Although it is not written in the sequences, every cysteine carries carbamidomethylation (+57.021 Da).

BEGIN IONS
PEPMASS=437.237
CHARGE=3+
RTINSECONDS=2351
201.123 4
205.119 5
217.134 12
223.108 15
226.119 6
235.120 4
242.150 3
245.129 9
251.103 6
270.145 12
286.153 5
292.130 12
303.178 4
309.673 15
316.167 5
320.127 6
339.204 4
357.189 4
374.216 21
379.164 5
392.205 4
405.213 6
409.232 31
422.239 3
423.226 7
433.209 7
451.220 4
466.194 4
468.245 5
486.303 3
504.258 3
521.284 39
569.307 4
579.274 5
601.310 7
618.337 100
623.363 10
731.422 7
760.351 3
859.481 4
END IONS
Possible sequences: {"LSSYQLPFAQR": "99%"}
PTMs: none
Elemental formula: C60H92N16O17
Matched intensity: 80%
Backbone bonds with an ion: 7 of 10
Precursor neutral mass: 1308.689 Da
What each peak is: 303.178 [y2], 374.216 [y3], 521.284 [y4], 618.337 [y5], 309.673 [y5^2], 731.422 [y6], 859.481 [y7], 201.123 [b2], 451.220 [b4], 579.274 [b5], 286.153 [y2-NH3], 357.189 [y3-NH3], 504.258 [y4-NH3], 601.310 [y5-NH3], 270.145 [b3-H2O], 433.209 [b4-H2O], 423.226 [a4], 217.134 [internal PF-CO], 223.108 [internal SY-CO], 242.150 [internal QL], 245.129 [internal PF], 251.103 [internal SY], 292.130 [internal YQ], 316.167 [internal PFA], 339.204 [internal QLP], 379.164 [internal SYQ], 405.213 [internal YQL], 466.194 [internal SSYQ]

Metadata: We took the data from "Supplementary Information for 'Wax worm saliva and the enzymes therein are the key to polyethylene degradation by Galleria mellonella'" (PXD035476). Sample from Galleria mellonella. Sample details: material: saliva; time: larva; medium: beeswax. Cleavage enzyme: trypsin. Mass spectrometer used: Q Exactive HF.